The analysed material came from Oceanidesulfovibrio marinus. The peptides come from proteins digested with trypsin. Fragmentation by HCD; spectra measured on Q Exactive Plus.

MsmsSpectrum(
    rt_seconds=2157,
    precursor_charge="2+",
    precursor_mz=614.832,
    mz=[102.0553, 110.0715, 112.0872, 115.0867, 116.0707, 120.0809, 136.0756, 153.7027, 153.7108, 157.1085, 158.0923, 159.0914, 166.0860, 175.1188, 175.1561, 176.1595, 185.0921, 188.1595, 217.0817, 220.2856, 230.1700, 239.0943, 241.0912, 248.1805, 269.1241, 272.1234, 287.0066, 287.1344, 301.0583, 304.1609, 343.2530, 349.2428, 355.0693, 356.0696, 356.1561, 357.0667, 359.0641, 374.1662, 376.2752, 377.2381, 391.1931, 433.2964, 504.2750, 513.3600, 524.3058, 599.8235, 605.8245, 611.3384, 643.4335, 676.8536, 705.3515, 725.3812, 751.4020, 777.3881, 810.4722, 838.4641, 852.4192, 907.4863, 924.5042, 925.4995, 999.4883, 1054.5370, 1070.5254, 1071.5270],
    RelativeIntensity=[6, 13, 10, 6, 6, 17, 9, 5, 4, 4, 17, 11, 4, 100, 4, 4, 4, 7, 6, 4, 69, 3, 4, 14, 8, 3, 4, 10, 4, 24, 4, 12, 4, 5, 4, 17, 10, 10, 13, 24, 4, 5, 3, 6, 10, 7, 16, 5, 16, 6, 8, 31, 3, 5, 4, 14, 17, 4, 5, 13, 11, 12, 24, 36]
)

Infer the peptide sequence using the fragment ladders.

For precursor m/z 614.832 and charge 2+: neutral mass 1227.649 Da.

Starting from water plus a proton (19.018), the y series reads from the C-terminus:
y1 175.1188: +156.1010 = R
y2 304.1609: +129.0421 = E
y3 391.1931: +87.0322 = S
y4 504.2750: +113.0819 = L/I
y6 705.3515: +201.0765 = perhaps N + S (order unknown)
y7 852.4192: +147.0677 = F
Step from the final y ion to the whole peptide (MH+): 376.24 = F with the terminal +229.16

b series, N-terminal residue first, counted from a proton (1.007):
b1 377.2381: +376.2308 = F with the terminal +229.16
b2 524.3058: +147.0677 = F
b3 611.3384: +87.0326 = S
b4 725.3812: +114.0428 = N
b5 838.4641: +113.0829 = L/I
b6 925.4995: +87.0354 = S
b7 1054.5370: +129.0375 = E
MH+ minus water minus the last b ion: 156.11 = R

The peptide (tmt)-FFSNLSER is the match, with a theoretical mass of 1227.645 Da. The steps do not tell L from I, so the letters chosen there are not shown by the ladders.

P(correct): 99%
Identified fragments: y1 (175.1188); y2 (304.1609); y3 (391.1931); y4 (504.2750); y6 (705.3515); y7 (852.4192); b1 (377.2381); b2 (524.3058); b3 (611.3384); b4 (725.3812); b5 (838.4641); b6 (925.4995); b7 (1054.5370); y1-H2O (157.1085); y1-NH3 (158.0923); y2-NH3 (287.1344); y3-NH3 (374.1662); b6-H2O (907.4863); a1 (349.2428); a5 (810.4722); precursor-H2O++ (605.8245); internal SE (217.0817); Imm-E (102.0553); Imm-R-NH3 (112.0872); Imm-F (120.0809); whole tag (230.1700)